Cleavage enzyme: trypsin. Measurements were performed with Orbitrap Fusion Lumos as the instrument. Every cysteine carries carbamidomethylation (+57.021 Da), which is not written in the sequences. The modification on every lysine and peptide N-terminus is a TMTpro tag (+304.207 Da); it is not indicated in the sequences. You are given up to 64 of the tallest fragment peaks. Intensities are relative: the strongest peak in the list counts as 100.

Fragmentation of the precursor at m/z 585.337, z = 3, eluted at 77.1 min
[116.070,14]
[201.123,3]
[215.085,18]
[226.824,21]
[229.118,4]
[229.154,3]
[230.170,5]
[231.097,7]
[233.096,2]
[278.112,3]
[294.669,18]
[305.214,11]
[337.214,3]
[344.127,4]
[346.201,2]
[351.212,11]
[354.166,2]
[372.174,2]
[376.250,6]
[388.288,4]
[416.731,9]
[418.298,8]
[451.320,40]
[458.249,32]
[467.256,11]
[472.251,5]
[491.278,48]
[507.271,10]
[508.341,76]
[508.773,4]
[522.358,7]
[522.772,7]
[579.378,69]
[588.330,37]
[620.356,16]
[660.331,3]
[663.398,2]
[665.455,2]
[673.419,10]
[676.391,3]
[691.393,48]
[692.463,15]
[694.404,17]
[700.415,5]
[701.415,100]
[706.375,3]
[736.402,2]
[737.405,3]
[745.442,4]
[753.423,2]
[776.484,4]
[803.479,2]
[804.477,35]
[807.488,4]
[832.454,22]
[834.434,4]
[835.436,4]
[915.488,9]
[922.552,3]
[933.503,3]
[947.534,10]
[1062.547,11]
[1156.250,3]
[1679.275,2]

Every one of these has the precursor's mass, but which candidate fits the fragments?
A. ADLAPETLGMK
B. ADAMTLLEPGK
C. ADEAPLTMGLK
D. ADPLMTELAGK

ADPLMTELAGK, listed as D.

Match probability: 99%
Assignments: y1 +K at 451.320, y2 +G at 508.341, y3 +A at 579.378, y4 +L at 692.463, y6 +TE at 922.552, b1 +A at 376.250, b2 +D at 491.278, b3 +P at 588.330, b4 +L at 701.415, b5 +M at 832.454, b6 +T at 933.503, b7 +E at 1062.547, y5-NH3 at 804.477, b6-H2O at 915.488, a4 at 673.419, int(MT-H2O) at 215.085, int(TE) at 231.097, int(MT) at 233.096, whole tag at 305.214